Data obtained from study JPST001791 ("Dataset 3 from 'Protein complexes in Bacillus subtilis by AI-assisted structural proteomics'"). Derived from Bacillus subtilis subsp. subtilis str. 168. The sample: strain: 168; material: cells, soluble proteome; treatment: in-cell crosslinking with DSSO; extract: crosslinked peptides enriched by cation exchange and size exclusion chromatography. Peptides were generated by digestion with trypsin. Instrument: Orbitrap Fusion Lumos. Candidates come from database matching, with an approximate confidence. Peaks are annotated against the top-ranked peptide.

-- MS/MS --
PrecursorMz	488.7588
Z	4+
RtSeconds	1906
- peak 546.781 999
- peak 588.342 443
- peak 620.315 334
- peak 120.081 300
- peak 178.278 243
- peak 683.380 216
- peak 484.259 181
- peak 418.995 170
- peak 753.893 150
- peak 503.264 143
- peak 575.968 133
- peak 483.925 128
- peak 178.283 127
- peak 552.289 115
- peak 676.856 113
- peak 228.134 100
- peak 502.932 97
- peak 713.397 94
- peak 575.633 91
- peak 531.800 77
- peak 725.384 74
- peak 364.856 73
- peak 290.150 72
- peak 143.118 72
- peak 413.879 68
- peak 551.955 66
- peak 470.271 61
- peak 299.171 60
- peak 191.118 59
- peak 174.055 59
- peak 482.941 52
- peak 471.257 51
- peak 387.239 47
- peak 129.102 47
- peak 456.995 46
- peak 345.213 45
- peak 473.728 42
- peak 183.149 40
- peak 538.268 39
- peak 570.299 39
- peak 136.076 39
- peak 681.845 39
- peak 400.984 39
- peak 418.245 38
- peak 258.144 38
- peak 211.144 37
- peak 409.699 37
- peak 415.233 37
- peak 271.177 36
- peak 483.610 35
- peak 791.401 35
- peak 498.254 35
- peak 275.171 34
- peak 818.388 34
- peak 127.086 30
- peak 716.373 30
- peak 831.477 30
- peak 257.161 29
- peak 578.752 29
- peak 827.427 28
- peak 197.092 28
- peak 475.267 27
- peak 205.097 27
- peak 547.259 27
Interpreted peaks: {"y2 +QK": 275.171, "y5 +SAH": 570.299, "y9^2": 498.254, "y10^2 +P": 546.781, "y10^3": 364.856, "y11^2 +F": 620.315, "y11^3": 413.879, "y12^2 +L": 676.856, "y13^2 +P": 725.384, "y13^3": 483.925, "y14^2 +G": 753.893, "y14^3": 502.932, "y15^2 +F": 827.427, "y15^3": 551.955, "y16^3 +A": 575.633, "b3 +AGV": 228.134, "b4 +A": 299.171, "b6 +FG": 503.264, "b8 +PL": 713.397, "y1-18": 129.102, "y2-18": 257.161, "y2-17": 258.144, "y5-18": 552.289, "y10-17^2": 538.268, "y13-18^2": 716.373, "a4": 271.177, "a6": 475.267, "precursor-18^4": 484.259, "PL-28 internal": 183.149, "FG internal": 205.097, "PL internal": 211.144, "FGPL internal": 415.233, "F immonium": 120.081, "y16^3+i": 575.968}
Possible sequences:
1. AGVAFGPLFPGRPDSAHQK | 0.99
PTMs: none
Mass error: -0.2 ppm
Matched intensity: 62%
Backbone bonds with an ion: 10 of 18
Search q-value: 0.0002
From protein: Putative dipeptidase YtjP (ytjP, O34944)
Species: Bacillus subtilis